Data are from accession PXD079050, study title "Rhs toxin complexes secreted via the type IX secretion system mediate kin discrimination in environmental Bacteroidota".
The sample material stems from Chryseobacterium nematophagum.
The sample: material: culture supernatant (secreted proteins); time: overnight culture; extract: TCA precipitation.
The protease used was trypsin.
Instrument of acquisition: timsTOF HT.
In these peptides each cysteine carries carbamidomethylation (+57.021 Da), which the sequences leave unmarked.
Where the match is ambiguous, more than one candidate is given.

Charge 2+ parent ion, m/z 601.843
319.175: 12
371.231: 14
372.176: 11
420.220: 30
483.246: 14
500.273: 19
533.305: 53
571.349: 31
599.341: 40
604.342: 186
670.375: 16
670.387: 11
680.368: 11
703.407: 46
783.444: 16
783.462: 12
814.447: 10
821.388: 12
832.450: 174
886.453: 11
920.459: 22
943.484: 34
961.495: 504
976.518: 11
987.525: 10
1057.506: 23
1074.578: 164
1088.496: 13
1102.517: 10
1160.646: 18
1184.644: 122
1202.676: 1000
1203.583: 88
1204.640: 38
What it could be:
* KIEEVAITGSR: 0.99
PTMs: none; Elemental formula: C51H91N15O18; Bond coverage: 8 of 10; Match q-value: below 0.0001; Observed mass: 1201.671 Da; Stretches of unproven order: G9-R11
Explained peaks: 319.175: y3 | 371.231: b3 | 372.176: IEE internal | 420.220: y4 | 483.246: b4-NH3 | 500.273: b4 | 533.305: y5 | 571.349: a5 | 599.341: b5 | 604.342: y6 | 670.375: b6 | 703.407: y7 | 783.462: b7 | 814.447: y8-H2O | 832.450: y8 | 943.484: y9-H2O | 961.495: y9 | 1074.578: y10 | 1202.676: precursor